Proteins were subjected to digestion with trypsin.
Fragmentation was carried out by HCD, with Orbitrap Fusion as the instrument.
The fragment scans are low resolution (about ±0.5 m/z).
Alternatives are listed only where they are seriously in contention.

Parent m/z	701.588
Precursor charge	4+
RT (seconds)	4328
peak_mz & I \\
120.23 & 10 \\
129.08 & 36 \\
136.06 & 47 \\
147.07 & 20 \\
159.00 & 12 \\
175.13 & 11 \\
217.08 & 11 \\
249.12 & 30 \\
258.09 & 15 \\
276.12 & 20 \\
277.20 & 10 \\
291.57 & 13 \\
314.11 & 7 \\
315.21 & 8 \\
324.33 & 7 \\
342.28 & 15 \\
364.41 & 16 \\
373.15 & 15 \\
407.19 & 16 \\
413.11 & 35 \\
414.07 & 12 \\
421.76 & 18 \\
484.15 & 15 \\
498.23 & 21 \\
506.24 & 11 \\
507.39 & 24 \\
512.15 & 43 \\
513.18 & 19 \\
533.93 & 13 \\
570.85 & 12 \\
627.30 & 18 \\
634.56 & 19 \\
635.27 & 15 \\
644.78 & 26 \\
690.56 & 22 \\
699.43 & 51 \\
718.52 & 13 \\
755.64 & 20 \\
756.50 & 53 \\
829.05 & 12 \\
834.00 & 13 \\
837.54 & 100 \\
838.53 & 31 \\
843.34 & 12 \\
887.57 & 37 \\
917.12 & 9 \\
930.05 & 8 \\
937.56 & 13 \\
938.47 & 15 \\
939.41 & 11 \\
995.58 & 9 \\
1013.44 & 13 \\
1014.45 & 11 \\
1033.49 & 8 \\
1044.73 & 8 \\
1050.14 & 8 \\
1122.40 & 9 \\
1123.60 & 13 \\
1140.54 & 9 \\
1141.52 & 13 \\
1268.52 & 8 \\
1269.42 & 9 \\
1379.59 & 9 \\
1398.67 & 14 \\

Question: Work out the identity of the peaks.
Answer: y1-18 at 129.08, immonium Y at 136.06, y1 at 147.07, y2-18 at 258.09, y2 at 276.12, a3 at 314.11, y3 at 407.19, b4 at 413.11, b4 isotope at 414.07, y4 at 506.24, b5 at 512.15, b5 isotope at 513.18, y9^2+ at 570.85, y5 at 635.27, y11^2+ at 699.43, y13^2+ at 837.54, b8 at 843.34, y15^2+ at 937.56, y7 at 938.47, y7 isotope at 939.41, b10-18 at 1013.44, y9-18 at 1122.40, y9 at 1140.54, y10 at 1268.52, y11-18 at 1379.59

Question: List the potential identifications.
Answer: GFHAVPFSSTVYIEQSDFREVMEK [near certain, 99%]

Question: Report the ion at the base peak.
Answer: The ion y13^2+ accounts for m/z 837.54: the last 13 residues (YIEQSDFREVMEK), charge 2+.

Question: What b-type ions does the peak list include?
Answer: b4, b5 and b8.

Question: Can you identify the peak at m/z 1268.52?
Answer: mz=1268.52; ion=y10; description=the last 10 residues (QSDFREVMEK), charge 1+

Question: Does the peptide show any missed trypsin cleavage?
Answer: The sequence shows 1: after R19.